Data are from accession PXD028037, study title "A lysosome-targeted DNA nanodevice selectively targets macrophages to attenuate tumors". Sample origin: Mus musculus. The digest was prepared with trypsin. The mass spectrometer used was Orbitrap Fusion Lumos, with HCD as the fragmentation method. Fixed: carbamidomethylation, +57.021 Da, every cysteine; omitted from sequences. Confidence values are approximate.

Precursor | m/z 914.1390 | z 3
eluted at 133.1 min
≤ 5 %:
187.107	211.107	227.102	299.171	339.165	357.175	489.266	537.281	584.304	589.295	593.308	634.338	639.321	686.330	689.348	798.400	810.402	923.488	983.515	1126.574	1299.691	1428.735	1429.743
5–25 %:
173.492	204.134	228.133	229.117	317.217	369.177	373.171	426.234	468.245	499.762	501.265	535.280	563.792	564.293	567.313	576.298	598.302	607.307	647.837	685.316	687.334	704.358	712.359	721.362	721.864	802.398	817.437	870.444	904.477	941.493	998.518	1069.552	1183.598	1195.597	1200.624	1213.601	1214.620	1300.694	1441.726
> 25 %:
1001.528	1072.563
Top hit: VPGVDVSSSLGAGSVEVQAPSLQSGDIGK, probability 0.95
Modified residues: none | Chemical formula: C116H194N32O44 | Error: +0.9 ppm | Share of listed intensity explained: 67% | Backbone bonds with an ion: 19 of 28 | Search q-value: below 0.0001 | Source protein: AHNAK nucleoprotein (Ahnak, E9Q616) | Location: 277-305 | Precursor neutral mass: 2739.395 Da | Stretches of unproven order: V1-D5, S7-L10, G25-D26, G28-K29
Matched peaks: {"y2": 204.134, "y3": 317.217, "y5": 489.266, "y6": 576.298, "y7": 704.358, "y8": 817.437, "y9": 904.477, "y10": 1001.528, "y10²⁺": 501.265, "y11": 1072.563, "y12": 1200.624, "y13": 1299.691, "y14": 1428.735, "b5": 468.245, "b6": 567.313, "b10": 941.493, "b11": 998.518, "b12": 1069.552, "b13": 1126.574, "b14": 1213.601, "b16": 1441.726, "y2-NH3": 187.107, "y7-NH3": 687.334, "y10-H2O": 983.515, "y12-NH3": 1183.598, "b9-H2O": 810.402, "b10-H2O": 923.488, "b14-H2O": 1195.597, "int. VE-H2O": 211.107, "int. VQ": 228.133, "int. VE": 229.117, "int. VQA": 299.171, "int. EVQ-H2O": 339.165, "int. EVQ": 357.175, "int. PGVD": 369.177, "int. GSVE": 373.171, "int. PSLQ": 426.234, "y13 iso1": 1300.694, "y14 iso1": 1429.743}